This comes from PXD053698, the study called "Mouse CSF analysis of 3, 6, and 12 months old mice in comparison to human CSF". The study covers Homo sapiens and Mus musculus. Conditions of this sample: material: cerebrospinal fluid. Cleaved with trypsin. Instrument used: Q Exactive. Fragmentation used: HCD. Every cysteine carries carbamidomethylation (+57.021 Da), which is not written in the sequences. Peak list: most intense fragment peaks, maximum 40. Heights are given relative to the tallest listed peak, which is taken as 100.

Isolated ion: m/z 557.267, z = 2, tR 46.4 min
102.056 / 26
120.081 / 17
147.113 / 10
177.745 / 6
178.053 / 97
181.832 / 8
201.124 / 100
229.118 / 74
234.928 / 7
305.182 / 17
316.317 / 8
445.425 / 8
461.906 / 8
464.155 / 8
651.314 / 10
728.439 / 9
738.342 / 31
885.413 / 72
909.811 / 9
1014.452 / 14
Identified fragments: 102.06 = immonium E | 120.08 = immonium F | 147.11 = y1 | 201.12 = a2 | 229.12 = b2 | 305.18 = y3 | 651.31 = y6 | 738.34 = y7 | 885.41 = y8 | 1014.45 = y9
ID: VEFSSCVGTK [99%]
Modifications: only the fixed ones
Chemical formula: C47H76N12O17S
Intensity explained: 69%
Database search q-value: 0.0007
From protein: Cadherin-4 (Cdh4, P39038)
Residues: 57-66
Organism: Mus musculus
Observed mass: 1112.519 Da
Order taken from the database: S5-V7, G8-T9